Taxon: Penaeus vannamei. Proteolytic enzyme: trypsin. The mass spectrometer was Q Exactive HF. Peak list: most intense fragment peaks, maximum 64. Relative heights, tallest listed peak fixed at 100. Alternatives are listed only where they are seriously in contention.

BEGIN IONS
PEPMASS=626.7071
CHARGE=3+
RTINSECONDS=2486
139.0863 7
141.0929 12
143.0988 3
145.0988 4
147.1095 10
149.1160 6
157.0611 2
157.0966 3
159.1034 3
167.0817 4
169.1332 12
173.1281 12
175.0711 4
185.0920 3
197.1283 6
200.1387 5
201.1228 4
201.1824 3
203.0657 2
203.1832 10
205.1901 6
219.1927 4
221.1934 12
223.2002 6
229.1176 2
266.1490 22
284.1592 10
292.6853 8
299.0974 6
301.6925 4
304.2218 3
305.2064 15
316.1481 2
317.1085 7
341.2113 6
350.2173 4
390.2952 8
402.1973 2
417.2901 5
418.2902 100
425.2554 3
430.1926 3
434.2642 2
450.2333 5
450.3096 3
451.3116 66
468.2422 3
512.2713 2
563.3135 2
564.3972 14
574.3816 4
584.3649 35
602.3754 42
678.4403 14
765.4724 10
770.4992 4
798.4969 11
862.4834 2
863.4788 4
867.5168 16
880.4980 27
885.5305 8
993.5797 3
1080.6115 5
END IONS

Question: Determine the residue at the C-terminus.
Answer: K, lysine.

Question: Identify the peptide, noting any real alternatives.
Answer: (itraq8)-LPSPVSLN(deam)SNIK(itraq8) [near certain, 99%]

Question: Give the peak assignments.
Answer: y1 = 451.31, y2 = 564.40, y3 = 678.44, y4 = 765.47, y5 = 880.50, y6 = 993.58, y7 = 1080.61, b1 = 418.29, b3 = 602.38, b5 = 798.50, b6 = 885.53, y5-H2O = 862.48, y5-NH3 = 863.48, b3-H2O = 584.36, b6-H2O = 867.52, a1 = 390.30, a3 = 574.38, a5 = 770.50, int. PS-CO = 157.10, int. PS-H2O = 167.08, int. PV-CO = 169.13, int. SL-CO = 173.13, int. N(deam)S-CO = 175.07, int. PS = 185.09, int. PV = 197.13, int. SL = 201.12, int. N(deam)S = 203.07, int. LN(deam) = 229.12, int. SPV-H2O = 266.15, int. SPV = 284.16, int. N(deam)SN-H2O = 299.10, int. SLN(deam) = 316.15, int. N(deam)SN = 317.11, int. LN(deam)SN = 430.19, int. PSPVS = 468.24, int. PVSLN(deam) = 512.27

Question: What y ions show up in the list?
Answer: y1, y2, y3, y4, y5, y6 and y7.

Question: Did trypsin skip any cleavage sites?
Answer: No, none.